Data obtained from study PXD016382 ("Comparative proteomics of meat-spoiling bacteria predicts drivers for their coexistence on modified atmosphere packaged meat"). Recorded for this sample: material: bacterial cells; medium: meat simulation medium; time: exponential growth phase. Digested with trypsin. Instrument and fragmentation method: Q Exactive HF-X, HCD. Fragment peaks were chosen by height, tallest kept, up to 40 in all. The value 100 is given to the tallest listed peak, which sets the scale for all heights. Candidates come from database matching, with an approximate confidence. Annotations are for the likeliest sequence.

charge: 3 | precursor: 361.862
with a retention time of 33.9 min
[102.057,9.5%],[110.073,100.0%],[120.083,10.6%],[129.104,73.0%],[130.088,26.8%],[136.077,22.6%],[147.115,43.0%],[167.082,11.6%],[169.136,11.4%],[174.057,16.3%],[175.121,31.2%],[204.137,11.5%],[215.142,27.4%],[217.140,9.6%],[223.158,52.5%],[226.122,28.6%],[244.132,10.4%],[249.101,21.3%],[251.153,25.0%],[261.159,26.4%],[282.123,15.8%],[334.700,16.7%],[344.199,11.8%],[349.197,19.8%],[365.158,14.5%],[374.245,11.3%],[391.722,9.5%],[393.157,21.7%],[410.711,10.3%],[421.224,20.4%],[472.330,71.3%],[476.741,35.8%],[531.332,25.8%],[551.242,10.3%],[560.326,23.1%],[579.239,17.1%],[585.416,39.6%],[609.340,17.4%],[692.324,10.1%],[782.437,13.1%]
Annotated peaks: immonium E = 102.057, immonium H = 110.073, y1-H2O = 129.104, y1-NH3 = 130.088, y1 = 147.115, a2 = 215.142, y2-NH3 = 244.132, y2 = 261.159, internal SGH = 282.123, y5²⁺ = 349.197, y3 = 374.245, y7²⁺ = 421.224, y8-H2O²⁺ = 476.741, y4 = 560.326, b6-H2O = 692.324
Hits:
1. IESGHWLNK (99%)
PTMs: none
Elemental formula: C49H74N14O14
Calculated monoisotopic mass: 1082.5509 Da
Explained intensity: 46%
Bond coverage: 6 of 8
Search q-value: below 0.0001
Order not shown by the fragments: I1-E2, S3-G4